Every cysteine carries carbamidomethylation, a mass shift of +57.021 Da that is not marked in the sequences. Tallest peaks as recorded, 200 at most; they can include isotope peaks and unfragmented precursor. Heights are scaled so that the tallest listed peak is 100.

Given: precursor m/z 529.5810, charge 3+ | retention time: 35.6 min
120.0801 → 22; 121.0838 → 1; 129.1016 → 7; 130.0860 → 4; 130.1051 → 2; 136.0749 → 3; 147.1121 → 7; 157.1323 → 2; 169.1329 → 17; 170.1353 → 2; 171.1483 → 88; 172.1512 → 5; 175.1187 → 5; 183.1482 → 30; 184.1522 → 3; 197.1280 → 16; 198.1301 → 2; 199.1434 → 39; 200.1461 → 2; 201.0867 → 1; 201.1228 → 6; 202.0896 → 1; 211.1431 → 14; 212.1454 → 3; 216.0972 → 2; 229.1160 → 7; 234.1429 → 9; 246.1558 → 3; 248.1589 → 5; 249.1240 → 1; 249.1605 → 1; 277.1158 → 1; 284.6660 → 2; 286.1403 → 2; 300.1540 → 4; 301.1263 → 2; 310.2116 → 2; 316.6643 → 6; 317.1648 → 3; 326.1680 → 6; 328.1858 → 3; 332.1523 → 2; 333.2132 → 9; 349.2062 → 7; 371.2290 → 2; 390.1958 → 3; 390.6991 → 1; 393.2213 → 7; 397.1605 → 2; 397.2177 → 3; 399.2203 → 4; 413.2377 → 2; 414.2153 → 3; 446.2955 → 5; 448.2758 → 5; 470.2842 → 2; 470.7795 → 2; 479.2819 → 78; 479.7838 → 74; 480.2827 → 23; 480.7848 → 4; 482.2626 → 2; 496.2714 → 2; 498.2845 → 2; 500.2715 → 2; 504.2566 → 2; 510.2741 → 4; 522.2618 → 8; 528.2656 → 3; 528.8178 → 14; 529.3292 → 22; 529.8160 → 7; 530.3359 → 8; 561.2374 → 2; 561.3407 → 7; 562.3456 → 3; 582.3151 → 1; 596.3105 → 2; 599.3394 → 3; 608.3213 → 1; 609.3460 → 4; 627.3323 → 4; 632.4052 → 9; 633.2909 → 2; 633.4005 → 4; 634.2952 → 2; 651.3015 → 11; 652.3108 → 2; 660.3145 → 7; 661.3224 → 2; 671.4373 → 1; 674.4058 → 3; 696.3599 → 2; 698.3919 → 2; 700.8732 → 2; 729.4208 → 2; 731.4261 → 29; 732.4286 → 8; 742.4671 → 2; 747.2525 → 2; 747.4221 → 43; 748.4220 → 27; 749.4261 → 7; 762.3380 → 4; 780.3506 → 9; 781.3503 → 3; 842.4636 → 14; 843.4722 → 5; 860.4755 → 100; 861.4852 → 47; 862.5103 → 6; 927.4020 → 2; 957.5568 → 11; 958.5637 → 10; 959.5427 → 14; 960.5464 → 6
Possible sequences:
1. IYHM[Oxidation]VFEEEFAR | highly likely
PTMs: oxidation on M4; Theoretical neutral mass: 1585.7235 Da; Precursor error: -1.5 ppm; Cleavages seen: 9 of 11; Protein's organism: Caenorhabditis elegans; Observed mass: 1585.721 Da
Peak labels: 120.0801 F immonium, 121.0838 F immonium M+1, 136.0749 Y immonium, 175.1187 y1, 246.1558 y2, 393.2213 y3, 414.2153 b3, 504.2566 y4-18, 522.2618 y4, 561.2374 b4, 633.2909 y5-18, 651.3015 y5, 652.3108 y5 M+1, 660.3145 b5, 661.3224 b5 M+1, 762.3380 y6-18, 780.3506 y6, 781.3503 y6 M+1, 927.4020 y7

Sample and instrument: The sample was sourced from Caenorhabditis elegans. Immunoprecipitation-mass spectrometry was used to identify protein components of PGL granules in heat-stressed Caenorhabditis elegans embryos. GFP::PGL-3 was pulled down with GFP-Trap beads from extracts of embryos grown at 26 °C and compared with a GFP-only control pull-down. Sample details: material: embryos; treatment: heat stress (26 °C); extract: GFP-Trap immunoprecipitation. Protein cleavage by trypsin. The fragmentation method was HCD, and the measurements were made on Orbitrap Exploris 480.